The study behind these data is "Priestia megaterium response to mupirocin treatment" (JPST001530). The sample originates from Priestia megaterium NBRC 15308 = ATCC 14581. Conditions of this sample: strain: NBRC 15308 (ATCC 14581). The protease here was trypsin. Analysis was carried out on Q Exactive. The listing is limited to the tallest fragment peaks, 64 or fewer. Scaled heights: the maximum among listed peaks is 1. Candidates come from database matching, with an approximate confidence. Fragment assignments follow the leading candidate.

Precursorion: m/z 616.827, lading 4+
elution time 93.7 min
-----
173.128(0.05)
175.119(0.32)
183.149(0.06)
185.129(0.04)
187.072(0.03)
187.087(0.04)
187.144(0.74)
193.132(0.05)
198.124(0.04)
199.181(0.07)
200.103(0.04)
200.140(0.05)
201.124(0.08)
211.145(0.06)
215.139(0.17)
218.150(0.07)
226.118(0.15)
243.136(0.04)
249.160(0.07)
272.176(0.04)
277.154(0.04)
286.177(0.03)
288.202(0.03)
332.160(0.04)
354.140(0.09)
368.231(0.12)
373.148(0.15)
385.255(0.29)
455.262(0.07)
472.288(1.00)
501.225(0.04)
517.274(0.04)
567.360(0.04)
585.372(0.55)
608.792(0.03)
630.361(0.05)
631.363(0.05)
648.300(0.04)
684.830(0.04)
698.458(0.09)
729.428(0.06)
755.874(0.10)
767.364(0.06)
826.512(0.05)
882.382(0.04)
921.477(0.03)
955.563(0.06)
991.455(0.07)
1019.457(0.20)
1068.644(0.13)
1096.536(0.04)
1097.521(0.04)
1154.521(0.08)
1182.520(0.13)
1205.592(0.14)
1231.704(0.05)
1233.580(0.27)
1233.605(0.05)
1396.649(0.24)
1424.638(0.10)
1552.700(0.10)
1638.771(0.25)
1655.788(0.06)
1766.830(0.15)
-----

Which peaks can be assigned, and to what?
173.128 int LS-CO; 175.119 y1; 183.149 int PL-CO; 185.129 int IA; 187.144 a2; 193.132 y3++; 200.103 int AQ; 201.124 int LS; 211.145 int PL; 215.139 b2; 243.136 int LE; 249.160 int YL-CO; 277.154 int YL; 286.177 b3; 288.202 y2; 354.140 int THD; 368.231 y3-NH3; 385.255 y3; 455.262 y4-NH3; 472.288 y4; 567.360 y5-H2O; 585.372 y5; 608.792 b11-NH3++; 698.458 y6; 767.364 b7; 826.512 y7; 955.563 y8; 1068.644 y9; 1096.536 b10; 1205.592 a11; 1231.704 y10; 1233.580 b11; 1396.649 b12; 1638.771 b14; 1766.830 b15

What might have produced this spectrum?
TIAQTHDLSEHYLEQLISPLR [99%]